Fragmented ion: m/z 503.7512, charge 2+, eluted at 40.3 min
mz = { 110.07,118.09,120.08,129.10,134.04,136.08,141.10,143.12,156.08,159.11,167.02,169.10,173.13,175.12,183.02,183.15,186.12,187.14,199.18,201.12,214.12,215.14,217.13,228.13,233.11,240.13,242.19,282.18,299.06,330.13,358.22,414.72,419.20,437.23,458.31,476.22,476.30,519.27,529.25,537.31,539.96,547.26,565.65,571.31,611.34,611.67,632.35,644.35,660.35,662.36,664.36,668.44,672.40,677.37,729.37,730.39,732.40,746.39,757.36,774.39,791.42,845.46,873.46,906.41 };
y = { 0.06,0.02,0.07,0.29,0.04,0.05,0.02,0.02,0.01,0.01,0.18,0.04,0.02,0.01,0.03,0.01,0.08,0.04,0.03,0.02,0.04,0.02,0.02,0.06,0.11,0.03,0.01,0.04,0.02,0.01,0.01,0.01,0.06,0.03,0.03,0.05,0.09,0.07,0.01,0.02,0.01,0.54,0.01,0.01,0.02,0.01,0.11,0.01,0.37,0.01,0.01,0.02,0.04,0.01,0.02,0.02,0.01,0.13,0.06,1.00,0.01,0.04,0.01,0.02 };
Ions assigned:
ion	m/z
y1 +D	134.04
y2 +V	233.11
b3 +RFD	419.20
b4 +G	476.22
b5 +A	547.26
b6 +L	660.35
b7 +N	774.39
b8 +V	873.46
b8++	437.23
y3-NH3	330.13
b5-H2O	529.25
b7-NH3	757.36
a5	519.27
a6	632.35
a7	746.39
a8	845.46
NV-CO internal	186.12
NV internal	214.12
LN internal	228.13
imm. F	120.08
What it could be:
1. RFDGALNVD, probability 0.99
PTMs: none
Chemical formula: C43H67N13O15
Monoisotopic mass: 1005.4880 Da
Precursor mass error: -0.1 ppm
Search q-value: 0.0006

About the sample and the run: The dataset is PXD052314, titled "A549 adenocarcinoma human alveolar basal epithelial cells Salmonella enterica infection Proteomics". Species listed for the study: Escherichia coli and Homo sapiens. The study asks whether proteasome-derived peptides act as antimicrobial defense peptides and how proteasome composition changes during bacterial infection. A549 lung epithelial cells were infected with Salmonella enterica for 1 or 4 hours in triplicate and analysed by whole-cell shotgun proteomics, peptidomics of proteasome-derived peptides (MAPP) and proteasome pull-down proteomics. Sample details: strain: A549; material: cells. Digestion protocol: none (no protease). The measurements used Orbitrap Exploris 480 as the mass spectrometer and HCD for fragmentation.